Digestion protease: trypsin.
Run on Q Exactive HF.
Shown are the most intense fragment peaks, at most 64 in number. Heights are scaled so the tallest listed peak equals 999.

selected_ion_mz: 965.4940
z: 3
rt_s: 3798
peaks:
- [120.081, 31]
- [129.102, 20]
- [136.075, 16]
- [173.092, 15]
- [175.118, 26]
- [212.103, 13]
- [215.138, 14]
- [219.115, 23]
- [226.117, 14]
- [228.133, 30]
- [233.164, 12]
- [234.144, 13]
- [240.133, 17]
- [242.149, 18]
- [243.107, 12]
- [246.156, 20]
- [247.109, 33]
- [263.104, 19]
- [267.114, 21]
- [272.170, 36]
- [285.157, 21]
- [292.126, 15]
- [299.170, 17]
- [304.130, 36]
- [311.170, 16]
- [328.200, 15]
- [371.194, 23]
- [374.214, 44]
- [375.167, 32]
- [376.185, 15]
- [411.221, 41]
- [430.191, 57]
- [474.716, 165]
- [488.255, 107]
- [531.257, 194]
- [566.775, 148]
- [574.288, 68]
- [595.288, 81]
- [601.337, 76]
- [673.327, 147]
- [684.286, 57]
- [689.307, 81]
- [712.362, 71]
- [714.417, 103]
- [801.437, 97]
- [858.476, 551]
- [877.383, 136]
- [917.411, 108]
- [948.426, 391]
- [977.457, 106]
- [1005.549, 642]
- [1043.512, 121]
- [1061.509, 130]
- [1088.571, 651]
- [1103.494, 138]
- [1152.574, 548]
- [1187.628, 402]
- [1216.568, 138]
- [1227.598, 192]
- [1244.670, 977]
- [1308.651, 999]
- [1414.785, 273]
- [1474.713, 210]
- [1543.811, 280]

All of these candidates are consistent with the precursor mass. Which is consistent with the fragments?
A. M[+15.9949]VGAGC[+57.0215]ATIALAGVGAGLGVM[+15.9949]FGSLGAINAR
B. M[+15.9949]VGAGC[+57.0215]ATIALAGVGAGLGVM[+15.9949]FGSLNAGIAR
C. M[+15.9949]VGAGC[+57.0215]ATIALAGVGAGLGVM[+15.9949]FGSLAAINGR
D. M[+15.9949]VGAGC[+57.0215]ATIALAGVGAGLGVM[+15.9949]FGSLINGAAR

M[+15.9949]VGAGC[+57.0215]ATIALAGVGAGLGVM[+15.9949]FGSLINGAAR, labeled D. Ion types: b and y; matched: 14 for A, 14 for B, 13 for C and 16 for D.

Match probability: 0.99
Peaks accounted for: {"120.081": "imm. F", "173.092": "int AT", "175.118": "y1", "215.138": "int TI", "219.115": "a2", "228.133": "int IN", "240.133": "b3-64", "242.149": "int LAG", "243.107": "int NGA", "246.156": "y2", "247.109": "b2", "292.126": "int FGS", "299.170": "int GAGL", "304.130": "b3", "311.170": "b4-64", "374.214": "y4", "375.167": "b4", "488.255": "y5", "601.337": "y6", "714.417": "y7", "858.476": "y9", "877.383": "b9", "948.426": "b10", "1005.549": "y10", "1043.512": "b11-18", "1061.509": "b11", "1088.571": "y11-64", "1152.574": "y11", "1244.670": "y13-64", "1308.651": "y13"}